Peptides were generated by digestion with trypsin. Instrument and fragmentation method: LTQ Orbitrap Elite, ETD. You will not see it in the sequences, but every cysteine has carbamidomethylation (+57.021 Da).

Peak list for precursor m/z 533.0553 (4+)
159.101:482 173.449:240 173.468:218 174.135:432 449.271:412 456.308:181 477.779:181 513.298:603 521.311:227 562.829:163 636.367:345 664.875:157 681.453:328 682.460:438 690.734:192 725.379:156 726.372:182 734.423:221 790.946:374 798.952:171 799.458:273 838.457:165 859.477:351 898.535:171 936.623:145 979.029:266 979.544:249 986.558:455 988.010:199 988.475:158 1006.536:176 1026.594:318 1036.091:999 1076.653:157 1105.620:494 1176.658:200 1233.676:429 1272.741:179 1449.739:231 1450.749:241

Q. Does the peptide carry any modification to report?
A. The answer is no.

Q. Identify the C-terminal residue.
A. R = arginine.

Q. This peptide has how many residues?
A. A total of 20 residues.

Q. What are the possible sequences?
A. RDPVLGFGFVAGSEKPVVVR
Assignment confidence: very strong, 99%

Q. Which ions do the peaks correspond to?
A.
z1: 159.101
c1: 174.135
z8 2+: 449.271
z4: 456.308
z9 2+: 477.779
z10 2+: 513.298
z11 2+: 562.829
z12 2+: 636.367
z13 2+: 664.875
z6: 681.453
z6+H: 682.460
c14 2+: 725.379
c8: 859.477
z8+H: 898.535
z19 2+: 979.029
c19 2+: 986.558
c9: 1006.536
z10+H: 1026.594
c10: 1105.620
c11: 1176.658
c12: 1233.676
z12+H: 1272.741
c14: 1449.739
c14 13C: 1450.749